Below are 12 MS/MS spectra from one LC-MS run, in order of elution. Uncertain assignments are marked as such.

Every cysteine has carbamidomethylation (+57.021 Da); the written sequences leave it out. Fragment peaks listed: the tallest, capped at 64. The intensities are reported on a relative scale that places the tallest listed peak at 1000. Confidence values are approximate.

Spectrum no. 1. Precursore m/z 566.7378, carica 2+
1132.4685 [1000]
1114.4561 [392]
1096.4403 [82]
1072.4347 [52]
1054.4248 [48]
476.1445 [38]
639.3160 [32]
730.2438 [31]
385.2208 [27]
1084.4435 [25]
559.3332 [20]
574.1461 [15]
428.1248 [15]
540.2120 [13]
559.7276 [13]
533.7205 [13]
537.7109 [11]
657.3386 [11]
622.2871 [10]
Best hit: SFGEDREVR + a calcium ion in place of two protons (+37.947 Da) (site open) 40%
Interpreted peaks:
1132.4685 [1000] (prec)
1114.4561 [392] (n/a)
1096.4403 [82] (n/a)
1072.4347 [52] (n/a)
1054.4248 [48] (n/a)
476.1445 [38] (n/a)
639.3160 [32] (n/a)
730.2438 [31] (b(6))
385.2208 [27] (y(3)-H2O)
1084.4435 [25] (n/a)
559.3332 [20] (y(4))
574.1461 [15] (b(5))
428.1248 [15] (n/a)
540.2120 [13] (n/a)
559.7276 [13] (n/a)
533.7205 [13] (n/a)
537.7109 [11] (n/a)
657.3386 [11] (y(5)-NH3)
622.2871 [10] (n/a)

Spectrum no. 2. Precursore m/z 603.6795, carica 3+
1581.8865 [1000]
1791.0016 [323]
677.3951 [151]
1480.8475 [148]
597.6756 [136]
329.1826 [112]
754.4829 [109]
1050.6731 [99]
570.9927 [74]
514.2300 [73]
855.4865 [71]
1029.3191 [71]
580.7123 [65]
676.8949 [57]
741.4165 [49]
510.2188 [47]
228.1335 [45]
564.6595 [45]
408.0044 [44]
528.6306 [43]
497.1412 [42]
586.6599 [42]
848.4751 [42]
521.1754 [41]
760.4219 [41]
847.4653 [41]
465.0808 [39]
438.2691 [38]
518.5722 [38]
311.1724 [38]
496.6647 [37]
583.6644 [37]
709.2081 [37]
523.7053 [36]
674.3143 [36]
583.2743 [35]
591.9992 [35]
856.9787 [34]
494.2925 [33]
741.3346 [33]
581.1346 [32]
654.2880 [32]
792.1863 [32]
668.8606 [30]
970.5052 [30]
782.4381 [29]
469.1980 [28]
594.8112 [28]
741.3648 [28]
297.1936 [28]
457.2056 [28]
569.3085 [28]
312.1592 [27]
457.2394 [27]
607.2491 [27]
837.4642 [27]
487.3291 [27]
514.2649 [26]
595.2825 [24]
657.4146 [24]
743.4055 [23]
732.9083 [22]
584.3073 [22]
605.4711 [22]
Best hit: VQTQGSSAPAKPAVVAAVK 99%
Precursor error: +0.6 ppm; Intensity explained: 50%; Bond coverage: 9 of 18; From protein: Stalk-specific protein X (stpX, A0A0H3C927); Location: 133-151; Stretches of unproven order: S6-A8, P9-K11, P12-V14, V15-A17, V18-K19
Interpreted peaks:
1581.8865 [1000] (y(17))
1791.0016 [323] (n/a)
677.3951 [151] (n/a)
1480.8475 [148] (y(16))
597.6756 [136] (prec-H2O^3+)
329.1826 [112] (b(3))
754.4829 [109] (y(8))
1050.6731 [99] (y(11))
570.9927 [74] (n/a)
514.2300 [73] (n/a)
855.4865 [71] (y(18)^2+)
1029.3191 [71] (n/a)
580.7123 [65] (n/a)
676.8949 [57] (y(15)^2+)
741.4165 [49] (n/a)
510.2188 [47] (n/a)
228.1335 [45] (b(2))
564.6595 [45] (n/a)
408.0044 [44] (n/a)
528.6306 [43] (n/a)
497.1412 [42] (n/a)
586.6599 [42] (n/a)
848.4751 [42] (n/a)
521.1754 [41] (n/a)
760.4219 [41] (n/a)
847.4653 [41] (n/a)
465.0808 [39] (n/a)
438.2691 [38] (PAVVA internal)
518.5722 [38] (n/a)
311.1724 [38] (b(3)-H2O)
496.6647 [37] (n/a)
583.6644 [37] (n/a)
709.2081 [37] (n/a)
523.7053 [36] (n/a)
674.3143 [36] (n/a)
583.2743 [35] (b(6)-H2O)
591.9992 [35] (n/a)
856.9787 [34] (n/a)
494.2925 [33] (n/a)
741.3346 [33] (n/a)
581.1346 [32] (n/a)
654.2880 [32] (n/a)
792.1863 [32] (n/a)
668.8606 [30] (n/a)
970.5052 [30] (n/a)
782.4381 [29] (b(17)^2+)
469.1980 [28] (n/a)
594.8112 [28] (n/a)
741.3648 [28] (b(8)-H2O)
297.1936 [28] (PAK internal)
457.2056 [28] (n/a)
569.3085 [28] (n/a)
312.1592 [27] (b(3)-NH3)
457.2394 [27] (b(4))
607.2491 [27] (n/a)
837.4642 [27] (n/a)
487.3291 [27] (y(5))
514.2649 [26] (b(5))
595.2825 [24] (n/a)
657.4146 [24] (n/a)
743.4055 [23] (n/a)
732.9083 [22] (n/a)
584.3073 [22] (n/a)
605.4711 [22] (n/a)

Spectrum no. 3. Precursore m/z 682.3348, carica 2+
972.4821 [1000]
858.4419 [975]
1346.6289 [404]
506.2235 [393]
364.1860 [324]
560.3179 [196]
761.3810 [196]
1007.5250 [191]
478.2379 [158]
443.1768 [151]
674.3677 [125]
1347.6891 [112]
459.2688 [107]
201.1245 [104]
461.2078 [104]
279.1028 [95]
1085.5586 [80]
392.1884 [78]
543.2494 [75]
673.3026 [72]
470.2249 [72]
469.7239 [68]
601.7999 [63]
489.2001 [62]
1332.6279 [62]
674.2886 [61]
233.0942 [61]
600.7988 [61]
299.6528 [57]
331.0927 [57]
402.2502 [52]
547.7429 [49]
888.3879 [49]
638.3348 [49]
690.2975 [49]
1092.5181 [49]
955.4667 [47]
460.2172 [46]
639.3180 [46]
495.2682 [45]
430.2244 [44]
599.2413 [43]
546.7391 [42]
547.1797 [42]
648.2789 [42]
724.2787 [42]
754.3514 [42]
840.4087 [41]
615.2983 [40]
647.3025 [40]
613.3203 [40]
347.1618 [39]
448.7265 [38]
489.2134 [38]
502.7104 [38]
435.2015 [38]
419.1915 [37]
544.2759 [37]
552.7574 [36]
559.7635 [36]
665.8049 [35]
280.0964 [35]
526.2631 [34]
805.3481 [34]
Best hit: YN[Deamidated]INPSNTGNLR 98%
Precursor error: +1.7 ppm; Intensity explained: 58%; Bond coverage: 9 of 11; From protein: TonB-dependent receptor (CCNA_00210, A0A0H3C4Q2); Location: 300-311; Stretches of unproven order: N10-R12
Interpreted peaks:
972.4821 [1000] (y(9))
858.4419 [975] (y(8))
1346.6289 [404] (n/a)
506.2235 [393] (b(4))
364.1860 [324] (a(3))
560.3179 [196] (y(5))
761.3810 [196] (y(7))
1007.5250 [191] (n/a)
478.2379 [158] (y(9)-NH3^2+)
443.1768 [151] (n/a)
674.3677 [125] (y(6))
1347.6891 [112] (n/a)
459.2688 [107] (y(4))
201.1245 [104] (n/a)
461.2078 [104] (n/a)
279.1028 [95] (b(2))
1085.5586 [80] (y(10))
392.1884 [78] (b(3))
543.2494 [75] (n/a)
673.3026 [72] (n/a)
470.2249 [72] (n/a)
469.7239 [68] (n/a)
601.7999 [63] (n/a)
489.2001 [62] (b(4)-NH3)
1332.6279 [62] (n/a)
674.2886 [61] (n/a)
233.0942 [61] (n/a)
600.7988 [61] (y(11)^2+)
299.6528 [57] (n/a)
331.0927 [57] (n/a)
402.2502 [52] (y(3))
547.7429 [49] (n/a)
888.3879 [49] (b(8)-NH3)
638.3348 [49] (n/a)
690.2975 [49] (b(6))
1092.5181 [49] (n/a)
955.4667 [47] (y(9)-NH3)
460.2172 [46] (n/a)
639.3180 [46] (n/a)
495.2682 [45] (n/a)
430.2244 [44] (n/a)
599.2413 [43] (n/a)
546.7391 [42] (n/a)
547.1797 [42] (n/a)
648.2789 [42] (n/a)
724.2787 [42] (n/a)
754.3514 [42] (n/a)
840.4087 [41] (n/a)
615.2983 [40] (n/a)
647.3025 [40] (n/a)
613.3203 [40] (n/a)
347.1618 [39] (n/a)
448.7265 [38] (n/a)
489.2134 [38] (n/a)
502.7104 [38] (n/a)
435.2015 [38] (n/a)
419.1915 [37] (n/a)
544.2759 [37] (n/a)
552.7574 [36] (n/a)
559.7635 [36] (n/a)
665.8049 [35] (n/a)
280.0964 [35] (n/a)
526.2631 [34] (n/a)
805.3481 [34] (n/a)

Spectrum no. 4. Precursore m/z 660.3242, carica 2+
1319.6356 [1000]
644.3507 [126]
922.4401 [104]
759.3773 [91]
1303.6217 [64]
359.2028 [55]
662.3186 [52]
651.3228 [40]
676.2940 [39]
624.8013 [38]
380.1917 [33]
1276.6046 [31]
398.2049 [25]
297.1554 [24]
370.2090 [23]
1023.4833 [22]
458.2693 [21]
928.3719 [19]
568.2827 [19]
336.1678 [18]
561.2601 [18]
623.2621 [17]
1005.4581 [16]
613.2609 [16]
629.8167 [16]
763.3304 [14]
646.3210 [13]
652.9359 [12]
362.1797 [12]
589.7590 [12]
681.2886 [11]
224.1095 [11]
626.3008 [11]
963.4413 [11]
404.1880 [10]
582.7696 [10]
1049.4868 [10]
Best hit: AD[Dehydrated]KTYDWVSPR 85%
Precursor error: +2.5 ppm; Intensity explained: 80%; Bond coverage: 7 of 10; From protein: TonB dependent receptor (CCNA_03615, A0A0H3CDK2); Location: 435-445; Stretches of unproven order: D2-K3, S9-R11
Interpreted peaks:
1319.6356 [1000] (prec)
644.3507 [126] (y(5))
922.4401 [104] (y(7))
759.3773 [91] (y(6))
1303.6217 [64] (n/a)
359.2028 [55] (y(3))
662.3186 [52] (n/a)
651.3228 [40] (prec-H2O^2+)
676.2940 [39] (b(6))
624.8013 [38] (y(10)^2+)
380.1917 [33] (y(6)^2+)
1276.6046 [31] (n/a)
398.2049 [25] (b(4))
297.1554 [24] (b(3))
370.2090 [23] (a(4))
1023.4833 [22] (y(8))
458.2693 [21] (y(4))
928.3719 [19] (n/a)
568.2827 [19] (n/a)
336.1678 [18] (n/a)
561.2601 [18] (b(5))
623.2621 [17] (n/a)
1005.4581 [16] (n/a)
613.2609 [16] (n/a)
629.8167 [16] (n/a)
763.3304 [14] (n/a)
646.3210 [13] (n/a)
652.9359 [12] (n/a)
362.1797 [12] (n/a)
589.7590 [12] (n/a)
681.2886 [11] (n/a)
224.1095 [11] (n/a)
626.3008 [11] (n/a)
963.4413 [11] (n/a)
404.1880 [10] (n/a)
582.7696 [10] (n/a)
1049.4868 [10] (n/a)

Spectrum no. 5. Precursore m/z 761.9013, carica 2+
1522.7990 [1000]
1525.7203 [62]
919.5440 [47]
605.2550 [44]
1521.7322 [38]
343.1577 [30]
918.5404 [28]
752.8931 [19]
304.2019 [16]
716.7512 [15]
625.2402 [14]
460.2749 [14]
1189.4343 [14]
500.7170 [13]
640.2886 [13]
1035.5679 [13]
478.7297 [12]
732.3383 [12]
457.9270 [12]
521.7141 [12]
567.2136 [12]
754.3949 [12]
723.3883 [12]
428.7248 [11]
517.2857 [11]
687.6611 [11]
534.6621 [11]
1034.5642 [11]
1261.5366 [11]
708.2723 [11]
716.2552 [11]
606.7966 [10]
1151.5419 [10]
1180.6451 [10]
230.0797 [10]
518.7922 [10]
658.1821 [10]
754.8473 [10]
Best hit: NDIFN[Deamidated]GPGKIYKR 55%
Interpreted peaks:
1522.7990 [1000] (prec)
1525.7203 [62] (n/a)
919.5440 [47] (n/a)
605.2550 [44] (b(5))
1521.7322 [38] (n/a)
343.1577 [30] (b(3))
918.5404 [28] (y(8))
752.8931 [19] (prec-H2O^2+)
304.2019 [16] (n/a)
716.7512 [15] (n/a)
625.2402 [14] (n/a)
460.2749 [14] (n/a)
1189.4343 [14] (n/a)
500.7170 [13] (n/a)
640.2886 [13] (n/a)
1035.5679 [13] (n/a)
478.7297 [12] (n/a)
732.3383 [12] (n/a)
457.9270 [12] (n/a)
521.7141 [12] (n/a)
567.2136 [12] (n/a)
754.3949 [12] (n/a)
723.3883 [12] (n/a)
428.7248 [11] (n/a)
517.2857 [11] (y(9)^2+)
687.6611 [11] (n/a)
534.6621 [11] (n/a)
1034.5642 [11] (n/a)
1261.5366 [11] (n/a)
708.2723 [11] (n/a)
716.2552 [11] (n/a)
606.7966 [10] (n/a)
1151.5419 [10] (n/a)
1180.6451 [10] (y(10))
230.0797 [10] (b(2))
518.7922 [10] (n/a)
658.1821 [10] (n/a)
754.8473 [10] (n/a)

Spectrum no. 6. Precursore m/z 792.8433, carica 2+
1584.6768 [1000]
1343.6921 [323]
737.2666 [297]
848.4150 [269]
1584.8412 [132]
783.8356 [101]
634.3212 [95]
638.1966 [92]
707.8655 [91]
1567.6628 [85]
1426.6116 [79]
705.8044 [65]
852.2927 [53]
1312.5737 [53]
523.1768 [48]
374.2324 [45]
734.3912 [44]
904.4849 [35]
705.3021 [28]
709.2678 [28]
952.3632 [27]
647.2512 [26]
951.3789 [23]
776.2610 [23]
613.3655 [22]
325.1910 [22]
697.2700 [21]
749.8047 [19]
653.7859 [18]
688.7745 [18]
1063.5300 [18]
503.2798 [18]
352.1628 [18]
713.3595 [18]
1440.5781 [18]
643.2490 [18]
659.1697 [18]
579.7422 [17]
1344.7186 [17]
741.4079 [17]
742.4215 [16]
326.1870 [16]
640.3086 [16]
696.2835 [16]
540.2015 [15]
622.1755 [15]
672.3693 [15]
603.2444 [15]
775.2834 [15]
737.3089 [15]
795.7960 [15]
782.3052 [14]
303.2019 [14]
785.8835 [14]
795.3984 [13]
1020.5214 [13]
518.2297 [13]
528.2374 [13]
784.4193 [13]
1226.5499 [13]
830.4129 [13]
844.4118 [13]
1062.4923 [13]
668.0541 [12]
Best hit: SANPEDVDVMEAGVK + an aluminium ion in place of three protons (+23.958 Da) (site open) 90%
From protein: TonB-dependent receptor (CCNA_01042, A0A0H3C705); Location: 601-615
Interpreted peaks:
1584.6768 [1000] (prec)
1343.6921 [323] (n/a)
737.2666 [297] (b(7))
848.4150 [269] (y(8))
1584.8412 [132] (n/a)
783.8356 [101] (prec-H2O^2+)
634.3212 [95] (y(6))
638.1966 [92] (b(6))
707.8655 [91] (n/a)
1567.6628 [85] (n/a)
1426.6116 [79] (y(13))
705.8044 [65] (n/a)
852.2927 [53] (b(8))
1312.5737 [53] (y(12))
523.1768 [48] (n/a)
374.2324 [45] (y(4))
734.3912 [44] (n/a)
904.4849 [35] (n/a)
705.3021 [28] (y(13)-NH3^2+)
709.2678 [28] (a(7))
952.3632 [27] (n/a)
647.2512 [26] (n/a)
951.3789 [23] (n/a)
776.2610 [23] (n/a)
613.3655 [22] (n/a)
325.1910 [22] (n/a)
697.2700 [21] (n/a)
749.8047 [19] (n/a)
653.7859 [18] (n/a)
688.7745 [18] (n/a)
1063.5300 [18] (n/a)
503.2798 [18] (y(5))
352.1628 [18] (b(4)-H2O)
713.3595 [18] (n/a)
1440.5781 [18] (n/a)
643.2490 [18] (n/a)
659.1697 [18] (n/a)
579.7422 [17] (n/a)
1344.7186 [17] (n/a)
741.4079 [17] (n/a)
742.4215 [16] (n/a)
326.1870 [16] (n/a)
640.3086 [16] (n/a)
696.2835 [16] (n/a)
540.2015 [15] (n/a)
622.1755 [15] (n/a)
672.3693 [15] (n/a)
603.2444 [15] (n/a)
775.2834 [15] (n/a)
737.3089 [15] (n/a)
795.7960 [15] (n/a)
782.3052 [14] (n/a)
303.2019 [14] (y(3))
785.8835 [14] (n/a)
795.3984 [13] (n/a)
1020.5214 [13] (n/a)
518.2297 [13] (n/a)
528.2374 [13] (n/a)
784.4193 [13] (n/a)
1226.5499 [13] (n/a)
830.4129 [13] (y(8)-H2O)
844.4118 [13] (n/a)
1062.4923 [13] (n/a)
668.0541 [12] (n/a)

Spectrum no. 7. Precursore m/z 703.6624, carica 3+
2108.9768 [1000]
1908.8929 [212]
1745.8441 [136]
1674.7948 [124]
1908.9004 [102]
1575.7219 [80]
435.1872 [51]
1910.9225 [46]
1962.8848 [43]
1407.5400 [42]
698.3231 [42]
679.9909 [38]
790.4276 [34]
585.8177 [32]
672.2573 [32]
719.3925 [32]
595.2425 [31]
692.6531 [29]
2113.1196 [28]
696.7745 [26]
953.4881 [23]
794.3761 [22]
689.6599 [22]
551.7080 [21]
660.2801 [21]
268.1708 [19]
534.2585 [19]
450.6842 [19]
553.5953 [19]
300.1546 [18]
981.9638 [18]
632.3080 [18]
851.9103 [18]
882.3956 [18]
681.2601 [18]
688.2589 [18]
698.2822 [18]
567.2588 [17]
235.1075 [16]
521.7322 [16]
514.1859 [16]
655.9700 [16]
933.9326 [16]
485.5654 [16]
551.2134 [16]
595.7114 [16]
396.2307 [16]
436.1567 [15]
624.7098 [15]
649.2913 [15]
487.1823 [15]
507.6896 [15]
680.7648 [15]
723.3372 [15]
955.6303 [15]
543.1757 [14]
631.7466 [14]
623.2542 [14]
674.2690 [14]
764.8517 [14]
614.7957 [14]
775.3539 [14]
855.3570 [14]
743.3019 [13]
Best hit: AEYAVSPDTAIYATATGNKK plus a calcium ion in place of two protons (+37.947 Da), site not determined 40%
Interpreted peaks:
2108.9768 [1000] (prec)
1908.8929 [212] (n/a)
1745.8441 [136] (y(17))
1674.7948 [124] (y(16))
1908.9004 [102] (y(18))
1575.7219 [80] (y(15))
435.1872 [51] (b(4))
1910.9225 [46] (n/a)
1962.8848 [43] (b(19))
1407.5400 [42] (n/a)
698.3231 [42] (n/a)
679.9909 [38] (n/a)
790.4276 [34] (y(8))
585.8177 [32] (n/a)
672.2573 [32] (n/a)
719.3925 [32] (y(7))
595.2425 [31] (n/a)
692.6531 [29] (n/a)
2113.1196 [28] (n/a)
696.7745 [26] (n/a)
953.4881 [23] (y(9))
794.3761 [22] (n/a)
689.6599 [22] (n/a)
551.7080 [21] (n/a)
660.2801 [21] (n/a)
268.1708 [19] (n/a)
534.2585 [19] (b(5))
450.6842 [19] (n/a)
553.5953 [19] (n/a)
300.1546 [18] (n/a)
981.9638 [18] (n/a)
632.3080 [18] (n/a)
851.9103 [18] (n/a)
882.3956 [18] (n/a)
681.2601 [18] (n/a)
688.2589 [18] (n/a)
698.2822 [18] (n/a)
567.2588 [17] (n/a)
235.1075 [16] (n/a)
521.7322 [16] (n/a)
514.1859 [16] (n/a)
655.9700 [16] (n/a)
933.9326 [16] (n/a)
485.5654 [16] (n/a)
551.2134 [16] (n/a)
595.7114 [16] (n/a)
396.2307 [16] (n/a)
436.1567 [15] (n/a)
624.7098 [15] (n/a)
649.2913 [15] (n/a)
487.1823 [15] (n/a)
507.6896 [15] (n/a)
680.7648 [15] (n/a)
723.3372 [15] (n/a)
955.6303 [15] (n/a)
543.1757 [14] (n/a)
631.7466 [14] (n/a)
623.2542 [14] (n/a)
674.2690 [14] (n/a)
764.8517 [14] (n/a)
614.7957 [14] (n/a)
775.3539 [14] (n/a)
855.3570 [14] (n/a)
743.3019 [13] (n/a)

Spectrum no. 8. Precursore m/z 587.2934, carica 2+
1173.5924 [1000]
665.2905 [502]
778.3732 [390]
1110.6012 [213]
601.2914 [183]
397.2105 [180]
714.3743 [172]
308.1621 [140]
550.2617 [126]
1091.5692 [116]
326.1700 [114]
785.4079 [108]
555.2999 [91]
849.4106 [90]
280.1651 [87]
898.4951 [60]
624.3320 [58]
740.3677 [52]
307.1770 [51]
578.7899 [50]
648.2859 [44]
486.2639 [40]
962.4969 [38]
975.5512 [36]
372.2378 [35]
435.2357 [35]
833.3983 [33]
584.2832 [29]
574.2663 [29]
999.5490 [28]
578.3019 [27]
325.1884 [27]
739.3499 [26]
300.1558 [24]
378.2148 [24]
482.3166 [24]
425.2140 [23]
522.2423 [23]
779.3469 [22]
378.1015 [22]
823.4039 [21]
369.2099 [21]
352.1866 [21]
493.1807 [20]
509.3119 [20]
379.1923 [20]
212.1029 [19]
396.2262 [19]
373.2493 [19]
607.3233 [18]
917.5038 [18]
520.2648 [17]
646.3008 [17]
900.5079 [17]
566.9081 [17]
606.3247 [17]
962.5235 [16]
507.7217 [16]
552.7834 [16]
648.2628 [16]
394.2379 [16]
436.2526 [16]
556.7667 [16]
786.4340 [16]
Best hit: QT[Dehydrated]LALDDM[Oxidation]LR 90%
Precursor error: -11.7 ppm; Intensity explained: 71%; Bond coverage: 6 of 9; From protein: TonB dependent receptor (CCNA_03615, A0A0H3CDK2); Location: 78-87; Stretches of unproven order: Q1-T2, M8-R10
Interpreted peaks:
1173.5924 [1000] (prec)
665.2905 [502] (y(5))
778.3732 [390] (y(6))
1110.6012 [213] (n/a)
601.2914 [183] (y(5)-CH4SO)
397.2105 [180] (n/a)
714.3743 [172] (y(6)-CH4SO)
308.1621 [140] (b(3)-NH3)
550.2617 [126] (y(4))
1091.5692 [116] (n/a)
326.1700 [114] (n/a)
785.4079 [108] (y(7)-CH4SO)
555.2999 [91] (prec-CH4SO^2+)
849.4106 [90] (y(7))
280.1651 [87] (n/a)
898.4951 [60] (y(8)-CH4SO)
624.3320 [58] (b(6))
740.3677 [52] (n/a)
307.1770 [51] (b(3)-H2O)
578.7899 [50] (prec-NH3^2+)
648.2859 [44] (n/a)
486.2639 [40] (y(4)-CH4SO)
962.4969 [38] (y(8))
975.5512 [36] (n/a)
372.2378 [35] (n/a)
435.2357 [35] (y(3))
833.3983 [33] (n/a)
584.2832 [29] (n/a)
574.2663 [29] (n/a)
999.5490 [28] (n/a)
578.3019 [27] (prec-H2O^2+)
325.1884 [27] (b(3))
739.3499 [26] (b(7))
300.1558 [24] (ALD internal)
378.2148 [24] (b(4)-H2O)
482.3166 [24] (n/a)
425.2140 [23] (y(7)^2+)
522.2423 [23] (n/a)
779.3469 [22] (n/a)
378.1015 [22] (n/a)
823.4039 [21] (n/a)
369.2099 [21] (n/a)
352.1866 [21] (n/a)
493.1807 [20] (n/a)
509.3119 [20] (b(5))
379.1923 [20] (b(4)-NH3)
212.1029 [19] (b(2))
396.2262 [19] (b(4))
373.2493 [19] (n/a)
607.3233 [18] (n/a)
917.5038 [18] (n/a)
520.2648 [17] (n/a)
646.3008 [17] (n/a)
900.5079 [17] (n/a)
566.9081 [17] (n/a)
606.3247 [17] (b(6)-H2O)
962.5235 [16] (n/a)
507.7217 [16] (n/a)
552.7834 [16] (n/a)
648.2628 [16] (y(5)-NH3)
394.2379 [16] (n/a)
436.2526 [16] (n/a)
556.7667 [16] (n/a)
786.4340 [16] (n/a)

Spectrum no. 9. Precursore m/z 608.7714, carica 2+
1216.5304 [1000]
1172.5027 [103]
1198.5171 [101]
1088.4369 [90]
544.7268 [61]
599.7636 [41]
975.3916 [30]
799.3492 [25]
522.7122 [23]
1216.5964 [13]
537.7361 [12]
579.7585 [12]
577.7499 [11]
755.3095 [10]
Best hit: AAVPMTFDAAGK with a calcium ion in place of two protons (+37.947 Da) (unlocalised) 40%
Interpreted peaks:
1216.5304 [1000] (prec)
1172.5027 [103] (n/a)
1198.5171 [101] (n/a)
1088.4369 [90] (n/a)
544.7268 [61] (n/a)
599.7636 [41] (prec-H2O^2+)
975.3916 [30] (y(9))
799.3492 [25] (n/a)
522.7122 [23] (n/a)
1216.5964 [13] (n/a)
537.7361 [12] (y(10)^2+)
579.7585 [12] (n/a)
577.7499 [11] (n/a)
755.3095 [10] (n/a)

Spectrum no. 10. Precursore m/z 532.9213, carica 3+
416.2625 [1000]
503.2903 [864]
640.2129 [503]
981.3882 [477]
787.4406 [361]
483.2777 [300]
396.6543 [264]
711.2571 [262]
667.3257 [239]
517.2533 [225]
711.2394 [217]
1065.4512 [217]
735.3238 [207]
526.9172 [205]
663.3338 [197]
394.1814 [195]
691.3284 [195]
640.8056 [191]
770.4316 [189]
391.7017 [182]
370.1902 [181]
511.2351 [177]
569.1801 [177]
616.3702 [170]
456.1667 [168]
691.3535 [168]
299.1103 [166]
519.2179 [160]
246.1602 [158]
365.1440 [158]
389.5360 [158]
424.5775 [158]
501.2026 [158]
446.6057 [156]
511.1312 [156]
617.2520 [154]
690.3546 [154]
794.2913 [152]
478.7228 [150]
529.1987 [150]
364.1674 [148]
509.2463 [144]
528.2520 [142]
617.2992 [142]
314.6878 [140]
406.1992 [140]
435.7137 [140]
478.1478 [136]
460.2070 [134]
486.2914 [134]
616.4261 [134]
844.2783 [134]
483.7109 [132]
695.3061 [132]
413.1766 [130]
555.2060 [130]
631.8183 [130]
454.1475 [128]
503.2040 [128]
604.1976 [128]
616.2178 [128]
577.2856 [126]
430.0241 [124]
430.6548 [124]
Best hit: SEVDNAAVGNLSGIAR with an aluminium ion in place of three protons (+23.958 Da) (unlocalised) 90%
From protein: OAR protein (CCNA_00974, A0A0H3C6X0); Location: 429-444
Interpreted peaks:
416.2625 [1000] (y(4))
503.2903 [864] (y(5))
640.2129 [503] (b(6))
981.3882 [477] (b(10))
787.4406 [361] (y(8))
483.2777 [300] (n/a)
396.6543 [264] (n/a)
711.2571 [262] (b(7))
667.3257 [239] (n/a)
517.2533 [225] (n/a)
711.2394 [217] (n/a)
1065.4512 [217] (n/a)
735.3238 [207] (n/a)
526.9172 [205] (prec-H2O^3+)
663.3338 [197] (n/a)
394.1814 [195] (n/a)
691.3284 [195] (n/a)
640.8056 [191] (n/a)
770.4316 [189] (n/a)
391.7017 [182] (n/a)
370.1902 [181] (n/a)
511.2351 [177] (n/a)
569.1801 [177] (b(5))
616.3702 [170] (y(6))
456.1667 [168] (n/a)
691.3535 [168] (n/a)
299.1103 [166] (n/a)
519.2179 [160] (n/a)
246.1602 [158] (y(2))
365.1440 [158] (n/a)
389.5360 [158] (n/a)
424.5775 [158] (n/a)
501.2026 [158] (n/a)
446.6057 [156] (n/a)
511.1312 [156] (n/a)
617.2520 [154] (n/a)
690.3546 [154] (n/a)
794.2913 [152] (n/a)
478.7228 [150] (n/a)
529.1987 [150] (n/a)
364.1674 [148] (n/a)
509.2463 [144] (n/a)
528.2520 [142] (n/a)
617.2992 [142] (n/a)
314.6878 [140] (n/a)
406.1992 [140] (n/a)
435.7137 [140] (n/a)
478.1478 [136] (n/a)
460.2070 [134] (n/a)
486.2914 [134] (n/a)
616.4261 [134] (n/a)
844.2783 [134] (n/a)
483.7109 [132] (n/a)
695.3061 [132] (n/a)
413.1766 [130] (n/a)
555.2060 [130] (n/a)
631.8183 [130] (n/a)
454.1475 [128] (n/a)
503.2040 [128] (n/a)
604.1976 [128] (n/a)
616.2178 [128] (n/a)
577.2856 [126] (n/a)
430.0241 [124] (n/a)
430.6548 [124] (n/a)

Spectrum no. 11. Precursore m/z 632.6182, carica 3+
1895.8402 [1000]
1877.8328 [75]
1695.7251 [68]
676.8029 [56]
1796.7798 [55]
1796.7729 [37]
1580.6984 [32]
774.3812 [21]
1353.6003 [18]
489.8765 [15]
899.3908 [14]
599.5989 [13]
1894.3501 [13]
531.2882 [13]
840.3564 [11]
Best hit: VTDLDPSINEGWEAGVR and a calcium ion in place of two protons (+37.947 Da), position not fixed by the fragments 40%
Interpreted peaks:
1895.8402 [1000] (prec)
1877.8328 [75] (n/a)
1695.7251 [68] (y(15))
676.8029 [56] (y(12)^2+)
1796.7798 [55] (n/a)
1796.7729 [37] (y(16))
1580.6984 [32] (y(14))
774.3812 [21] (y(7))
1353.6003 [18] (n/a)
489.8765 [15] (n/a)
899.3908 [14] (n/a)
599.5989 [13] (y(16)^3+)
1894.3501 [13] (n/a)
531.2882 [13] (y(5))
840.3564 [11] (n/a)

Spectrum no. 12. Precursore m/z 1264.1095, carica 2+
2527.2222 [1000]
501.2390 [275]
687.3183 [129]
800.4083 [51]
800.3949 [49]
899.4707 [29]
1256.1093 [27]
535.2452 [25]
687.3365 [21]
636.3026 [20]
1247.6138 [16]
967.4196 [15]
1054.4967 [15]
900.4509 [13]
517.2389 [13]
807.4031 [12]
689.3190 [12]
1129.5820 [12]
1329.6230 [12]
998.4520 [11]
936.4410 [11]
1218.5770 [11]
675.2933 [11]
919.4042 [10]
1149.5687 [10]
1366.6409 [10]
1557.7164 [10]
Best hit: AYVSNTGAATTW[Trp->Kynurenin]TAASAVLWPGDGR 35%
Interpreted peaks:
2527.2222 [1000] (prec)
501.2390 [275] (y(5))
687.3183 [129] (y(6))
800.4083 [51] (y(7))
800.3949 [49] (n/a)
899.4707 [29] (y(8))
1256.1093 [27] (n/a)
535.2452 [25] (b(5))
687.3365 [21] (n/a)
636.3026 [20] (b(6))
1247.6138 [16] (n/a)
967.4196 [15] (n/a)
1054.4967 [15] (n/a)
900.4509 [13] (n/a)
517.2389 [13] (b(5)-H2O)
807.4031 [12] (n/a)
689.3190 [12] (n/a)
1129.5820 [12] (n/a)
1329.6230 [12] (n/a)
998.4520 [11] (n/a)
936.4410 [11] (b(10))
1218.5770 [11] (n/a)
675.2933 [11] (n/a)
919.4042 [10] (b(10)-NH3)
1149.5687 [10] (n/a)
1366.6409 [10] (n/a)
1557.7164 [10] (b(16))

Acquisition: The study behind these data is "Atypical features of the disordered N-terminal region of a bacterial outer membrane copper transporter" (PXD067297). Species of origin: Caulobacter vibrioides NA1000. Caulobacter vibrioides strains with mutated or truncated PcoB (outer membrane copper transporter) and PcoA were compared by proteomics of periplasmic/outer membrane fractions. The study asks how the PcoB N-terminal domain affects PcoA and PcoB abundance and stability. Conditions of this sample: strain: NA1000; medium: PYE. The digest was prepared with trypsin. Spectrometer: timsTOF Pro.